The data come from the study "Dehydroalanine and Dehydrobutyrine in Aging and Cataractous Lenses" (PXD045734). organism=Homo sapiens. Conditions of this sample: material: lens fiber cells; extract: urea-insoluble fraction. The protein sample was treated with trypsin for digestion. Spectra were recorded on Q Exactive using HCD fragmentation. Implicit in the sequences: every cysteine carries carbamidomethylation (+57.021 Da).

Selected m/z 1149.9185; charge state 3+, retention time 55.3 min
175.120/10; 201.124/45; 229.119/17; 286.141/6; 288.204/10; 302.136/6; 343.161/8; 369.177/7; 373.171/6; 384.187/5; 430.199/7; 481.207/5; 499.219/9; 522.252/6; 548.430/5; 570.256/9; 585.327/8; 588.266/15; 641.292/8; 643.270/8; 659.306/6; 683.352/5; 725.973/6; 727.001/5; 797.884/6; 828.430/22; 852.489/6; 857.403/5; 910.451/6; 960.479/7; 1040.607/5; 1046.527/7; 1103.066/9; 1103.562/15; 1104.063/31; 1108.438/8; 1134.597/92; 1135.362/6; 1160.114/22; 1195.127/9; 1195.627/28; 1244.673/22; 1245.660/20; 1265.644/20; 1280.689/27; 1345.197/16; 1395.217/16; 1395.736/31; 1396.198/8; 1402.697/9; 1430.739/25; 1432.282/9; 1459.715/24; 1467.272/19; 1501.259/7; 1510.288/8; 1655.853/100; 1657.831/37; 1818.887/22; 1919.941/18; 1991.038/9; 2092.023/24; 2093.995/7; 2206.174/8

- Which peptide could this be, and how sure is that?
  DLGGSSAATEAVAILTATYPVGHMPYGWLTEIR
Certainty: 0.99

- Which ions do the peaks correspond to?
  y1+ at 175.120, a2+ at 201.124, b2+ at 229.119, b3+ at 286.141, y2+ at 288.204, internal ATE at 302.136, b4+ at 343.161, internal AATE at 373.171, b5+ at 430.199, b6-H2O+ at 499.219, internal PVGHM at 522.252, b7-H2O+ at 570.256, b7+ at 588.266, b8-H2O+ at 641.292, b8+ at 659.306, y14++ at 828.430, y16++ at 960.479, y18++ at 1046.527, y19++ at 1103.066, y19++ isotope at 1103.562, y19++ 2nd isotope at 1104.063, y9+ at 1134.597, y21++ at 1195.127, y22++ at 1244.673, y10+ at 1265.644, y25++ at 1395.217, y11+ at 1402.697, y26++ at 1430.739, y12+ at 1459.715, y28-NH3++ at 1501.259, y14+ at 1655.853, y32-H2O++ at 1657.831, y15+ at 1818.887, y16+ at 1919.941, y18+ at 2092.023

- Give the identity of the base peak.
  That peak, m/z 1655.853, is y14+: the last 14 residues (PVGHMPYGWLTEIR), charge 1+.

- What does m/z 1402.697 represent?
  The m/z 1402.697 peak is y11+, meaning the last 11 residues (HMPYGWLTEIR), charge 1+.